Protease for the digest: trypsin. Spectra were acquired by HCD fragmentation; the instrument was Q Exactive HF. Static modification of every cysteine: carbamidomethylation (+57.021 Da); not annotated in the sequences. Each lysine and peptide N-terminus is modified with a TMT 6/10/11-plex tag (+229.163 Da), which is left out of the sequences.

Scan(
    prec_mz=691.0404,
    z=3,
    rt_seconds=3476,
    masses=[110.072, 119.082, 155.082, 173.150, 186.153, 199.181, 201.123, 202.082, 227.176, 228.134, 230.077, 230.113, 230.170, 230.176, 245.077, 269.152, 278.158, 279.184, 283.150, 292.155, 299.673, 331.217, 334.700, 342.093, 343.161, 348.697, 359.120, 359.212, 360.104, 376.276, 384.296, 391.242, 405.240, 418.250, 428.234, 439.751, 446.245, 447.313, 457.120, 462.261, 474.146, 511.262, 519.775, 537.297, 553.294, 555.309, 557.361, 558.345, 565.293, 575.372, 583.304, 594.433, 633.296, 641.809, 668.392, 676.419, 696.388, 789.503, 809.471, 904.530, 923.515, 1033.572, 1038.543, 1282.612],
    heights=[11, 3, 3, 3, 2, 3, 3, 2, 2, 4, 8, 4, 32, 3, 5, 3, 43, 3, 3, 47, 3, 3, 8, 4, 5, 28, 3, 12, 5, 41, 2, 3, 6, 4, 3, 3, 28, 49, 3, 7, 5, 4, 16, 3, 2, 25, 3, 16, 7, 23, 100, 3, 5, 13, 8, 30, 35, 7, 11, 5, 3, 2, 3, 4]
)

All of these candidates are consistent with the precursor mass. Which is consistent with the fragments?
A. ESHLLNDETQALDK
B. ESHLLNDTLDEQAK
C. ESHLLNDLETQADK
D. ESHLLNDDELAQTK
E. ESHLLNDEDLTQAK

The peptide is ESHLLNDEDLTQAK (E). The matched b and y ions number 15 for A, 16 for B, 14 for C, 18 for D and 21 for E.

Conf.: high
Ions assigned:
ion	m/z
immonium H	110.07
int. LL-CO	199.18
int. ND-CO	202.08
int. LL	227.18
int. LN	228.13
int. ND	230.08
int. TQ	230.11
whole tag	230.17
int. DE	245.08
b3-H2O++	283.15
b3++	292.16
a1	331.22
int. DED-H2O	342.09
int. LND	343.16
b4++	348.70
int. NDE	359.12
b1	359.21
int. DED	360.10
y1	376.28
b5++	405.24
a2	418.25
b2-H2O	428.23
b2	446.25
y2	447.31
b6++	462.26
int. NDED	474.15
b7-NH3++	511.26
b7++	519.78
a3	555.31
y3-H2O	557.36
y3-NH3	558.35
b3-H2O	565.29
y3	575.37
b3	583.30
b9-NH3++	633.30
b9++	641.81
a4	668.39
y4	676.42
b4	696.39
y5	789.50
b5	809.47
y6	904.53
b6	923.52
y7	1033.57
b7	1038.54
b9	1282.61